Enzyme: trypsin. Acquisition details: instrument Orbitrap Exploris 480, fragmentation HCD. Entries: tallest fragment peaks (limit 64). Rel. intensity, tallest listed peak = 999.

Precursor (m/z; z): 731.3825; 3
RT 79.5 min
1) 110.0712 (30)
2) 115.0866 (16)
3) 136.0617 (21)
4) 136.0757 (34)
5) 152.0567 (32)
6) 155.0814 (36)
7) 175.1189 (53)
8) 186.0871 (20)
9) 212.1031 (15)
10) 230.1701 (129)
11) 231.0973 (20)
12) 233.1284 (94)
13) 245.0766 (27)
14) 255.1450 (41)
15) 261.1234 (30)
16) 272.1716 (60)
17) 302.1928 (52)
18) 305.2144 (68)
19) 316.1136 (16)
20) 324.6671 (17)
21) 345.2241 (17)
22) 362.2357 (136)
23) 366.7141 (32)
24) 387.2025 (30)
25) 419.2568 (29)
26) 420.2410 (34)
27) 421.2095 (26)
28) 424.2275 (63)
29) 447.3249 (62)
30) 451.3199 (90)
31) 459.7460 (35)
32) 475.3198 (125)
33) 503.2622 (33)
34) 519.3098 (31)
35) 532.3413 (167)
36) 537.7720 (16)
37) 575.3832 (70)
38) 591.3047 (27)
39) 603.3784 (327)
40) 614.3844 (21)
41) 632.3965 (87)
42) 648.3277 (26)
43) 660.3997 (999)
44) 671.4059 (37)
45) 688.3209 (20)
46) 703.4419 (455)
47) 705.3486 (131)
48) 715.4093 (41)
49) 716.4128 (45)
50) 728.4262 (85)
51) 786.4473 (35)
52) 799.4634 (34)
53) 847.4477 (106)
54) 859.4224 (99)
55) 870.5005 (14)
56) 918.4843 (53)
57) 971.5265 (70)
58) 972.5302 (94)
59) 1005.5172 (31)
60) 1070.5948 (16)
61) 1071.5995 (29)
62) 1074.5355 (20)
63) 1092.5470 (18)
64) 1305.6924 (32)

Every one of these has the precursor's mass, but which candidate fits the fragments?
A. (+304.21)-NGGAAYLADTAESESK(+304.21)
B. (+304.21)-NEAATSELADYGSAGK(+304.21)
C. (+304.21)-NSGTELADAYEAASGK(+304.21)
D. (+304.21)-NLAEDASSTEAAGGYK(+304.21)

The answer is D. Matching the b and y ions to the spectrum gives 2 for A, 2 for B, 3 for C and 13 for D.

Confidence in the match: 99%
Matched peaks:
- 136.0757: Y immonium
- 186.0871: internal-AGG
- 305.2144: tag ion
- 316.1136: internal-AED
- 419.2568: b1
- 451.3199: y1
- 532.3413: b2
- 575.3832: a3
- 603.3784: b3
- 614.3844: y2
- 671.4059: y3
- 728.4262: y4
- 799.4634: y5
- 847.4477: b5
- 870.5005: y6
- 918.4843: b6
- 1005.5172: b7
- 1074.5355: b8-H2O
- 1092.5470: b8